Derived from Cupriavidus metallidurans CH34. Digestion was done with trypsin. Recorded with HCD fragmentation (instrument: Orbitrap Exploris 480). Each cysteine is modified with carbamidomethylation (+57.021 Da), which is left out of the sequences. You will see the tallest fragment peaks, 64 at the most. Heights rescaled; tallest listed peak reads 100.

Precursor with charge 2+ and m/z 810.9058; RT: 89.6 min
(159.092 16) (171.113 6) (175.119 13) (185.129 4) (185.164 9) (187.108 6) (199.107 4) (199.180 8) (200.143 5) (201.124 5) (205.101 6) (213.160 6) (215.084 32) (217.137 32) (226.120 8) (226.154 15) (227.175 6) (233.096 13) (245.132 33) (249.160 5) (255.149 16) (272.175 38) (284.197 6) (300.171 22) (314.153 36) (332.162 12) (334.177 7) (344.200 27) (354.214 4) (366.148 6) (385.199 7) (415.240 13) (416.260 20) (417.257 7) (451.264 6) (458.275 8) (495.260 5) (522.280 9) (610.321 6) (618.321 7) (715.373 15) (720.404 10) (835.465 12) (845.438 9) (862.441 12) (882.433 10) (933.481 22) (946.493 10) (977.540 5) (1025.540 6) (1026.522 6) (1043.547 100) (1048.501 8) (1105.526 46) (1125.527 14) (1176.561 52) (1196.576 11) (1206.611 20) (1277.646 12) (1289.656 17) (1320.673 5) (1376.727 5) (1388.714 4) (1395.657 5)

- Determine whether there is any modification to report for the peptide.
  Negative.

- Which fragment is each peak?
  1176.561	y12+
1105.526	y11+
314.153	b3-H2O+
215.084	b2-H2O+
933.481	y9+
1289.656	y13+
715.373	y7+
233.096	b2+
175.119	y1+
862.441	y8+
332.162	b3+
458.275	y4+
1048.501	y10+
205.101	a2+
284.197	internal VIA
1388.714	y14+
354.214	y3-NH3+

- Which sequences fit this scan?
  1) MTVIAGDAFGAESPVR	firm
Looks chimeric with: WLIDDAAPKPQPTAP [z=2] - y2+ 187.108, b2+ 300.171, y6+ 610.321, y8+ 835.465, b8+ 882.433, y10+ 977.540, y13+ 1320.673